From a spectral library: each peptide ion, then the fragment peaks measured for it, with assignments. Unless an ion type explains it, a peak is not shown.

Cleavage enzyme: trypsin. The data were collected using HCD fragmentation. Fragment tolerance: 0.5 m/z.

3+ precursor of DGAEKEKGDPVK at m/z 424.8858
'129.19': 0.727 <y1-18>
'145.14': 0.186 <a2>
'147.15': 0.846 <y1>
'173.09': 0.410 <b2>
'244.18': 0.137 <b3>
'246.24': 0.076 <y2>
'322.35': 0.074 <y6^2>
'343.24': 0.986 <y3>
'367.75': 0.149 <y10^3>
'380.02': 0.104 <b7^2>
'386.83': 1.000 <y7^2 or y11^3>
'399.35': 0.098 <b8-18^2>
'408.33': 0.284 <b8^2>
'419.18': 0.740 <p-18^3>
'450.99': 0.185 <y8^2>
'457.01': 0.423 <b9-18^2>
'465.74': 0.703 <b9^2>
'497.28': 0.078 <y5-18>
'514.35': 0.150 <b10^2>
'515.32': 0.585 <y5>
'516.21': 0.103 <y5 M+1>
'550.93': 0.495 <y10^2>
'579.42': 0.480 <y11^2>
'758.30': 0.098 <b7>
'815.38': 0.094 <b8>
Assignment confidence: 0.99